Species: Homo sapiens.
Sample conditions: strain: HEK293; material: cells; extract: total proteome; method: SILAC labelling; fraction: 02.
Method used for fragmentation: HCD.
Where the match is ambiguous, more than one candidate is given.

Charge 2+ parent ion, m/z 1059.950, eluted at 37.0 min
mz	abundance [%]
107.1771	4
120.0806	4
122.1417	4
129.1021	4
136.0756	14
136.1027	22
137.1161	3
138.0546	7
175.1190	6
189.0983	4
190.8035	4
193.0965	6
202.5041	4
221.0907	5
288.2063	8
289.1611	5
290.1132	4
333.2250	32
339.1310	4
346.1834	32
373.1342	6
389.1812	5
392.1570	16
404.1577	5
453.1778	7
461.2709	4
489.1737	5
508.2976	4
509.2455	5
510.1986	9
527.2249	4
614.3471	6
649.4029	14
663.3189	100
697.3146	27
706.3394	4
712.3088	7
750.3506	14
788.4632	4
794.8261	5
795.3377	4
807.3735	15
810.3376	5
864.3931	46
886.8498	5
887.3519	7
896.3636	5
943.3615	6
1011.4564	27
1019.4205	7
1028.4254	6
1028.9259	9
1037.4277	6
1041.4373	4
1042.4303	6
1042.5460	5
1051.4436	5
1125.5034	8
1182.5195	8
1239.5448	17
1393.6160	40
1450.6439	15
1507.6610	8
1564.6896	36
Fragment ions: y1 = 175.12, y3 = 289.16, y4 = 346.18, y5 = 509.25, y7 = 663.32, y8 = 750.35, y9 = 807.37, y10 = 864.39, y11 = 1011.46, y12 = 1125.50, y13 = 1182.52, y14 = 1239.54, y16 = 1393.62, y16^2 = 697.31, y17 = 1450.64, y18 = 1507.66, y19 = 1564.69, b2 = 221.09, b4 = 392.16, a2 = 193.10, parent-17^2 = 1051.44, immonium F = 120.08, immonium Y = 136.08
Candidate peptides:
* GYNGYGGGPGGGNFGGSPGYGGGR, probability 0.99
PTMs: none
Elemental formula: C91H123N29O31
Calculated monoisotopic mass: 2117.8940 Da
Explained intensity: 64%